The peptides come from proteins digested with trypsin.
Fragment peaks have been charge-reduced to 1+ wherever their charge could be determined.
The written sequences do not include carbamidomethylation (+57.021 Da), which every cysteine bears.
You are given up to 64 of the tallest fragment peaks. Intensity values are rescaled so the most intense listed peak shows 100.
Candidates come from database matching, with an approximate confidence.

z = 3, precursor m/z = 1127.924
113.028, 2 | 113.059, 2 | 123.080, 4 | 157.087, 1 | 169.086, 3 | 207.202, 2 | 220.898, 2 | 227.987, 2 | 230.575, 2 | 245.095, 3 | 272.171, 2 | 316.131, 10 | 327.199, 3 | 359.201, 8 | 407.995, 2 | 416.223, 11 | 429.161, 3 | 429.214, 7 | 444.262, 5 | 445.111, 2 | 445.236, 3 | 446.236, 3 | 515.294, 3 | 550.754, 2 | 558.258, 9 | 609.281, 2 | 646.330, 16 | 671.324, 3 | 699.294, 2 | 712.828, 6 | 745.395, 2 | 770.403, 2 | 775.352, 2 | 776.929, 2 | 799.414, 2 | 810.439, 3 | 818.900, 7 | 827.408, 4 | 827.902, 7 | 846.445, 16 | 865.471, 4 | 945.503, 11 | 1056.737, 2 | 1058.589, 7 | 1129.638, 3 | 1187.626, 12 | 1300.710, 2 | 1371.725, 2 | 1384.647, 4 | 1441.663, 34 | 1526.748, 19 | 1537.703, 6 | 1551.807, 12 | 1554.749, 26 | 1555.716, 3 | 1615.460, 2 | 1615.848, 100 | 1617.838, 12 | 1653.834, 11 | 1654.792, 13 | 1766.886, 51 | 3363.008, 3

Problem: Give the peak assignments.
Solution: 272.17 y2, 359.20 y3, 416.22 y4, 515.29 y5, 646.33 y6, 745.40 y7, 846.45 y8, 945.50 y9, 1058.59 y10, 1187.63 y11, 1300.71 y12, 1615.85 y15, 327.20 b3, 1384.65 b12, 1441.66 b13, 1554.75 b14, 1653.83 b15, 827.41 b15++, 1766.89 b16, 799.41 y15-H2O++, 712.83 b13-NH3++, 1537.70 b14-NH3, 818.90 b15-NH3++, 1526.75 a14, 245.10 int. PM[+15.9949], 316.13 int. PM[+15.9949]A, 429.21 int. LPM[+15.9949]A, 558.26 int. PM[+15.9949]ALE

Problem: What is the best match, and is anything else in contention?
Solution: VNLIGEHTDYNQGLVLPM[+15.9949]ALELVTVMVGSPR
Chance of being right: 0.99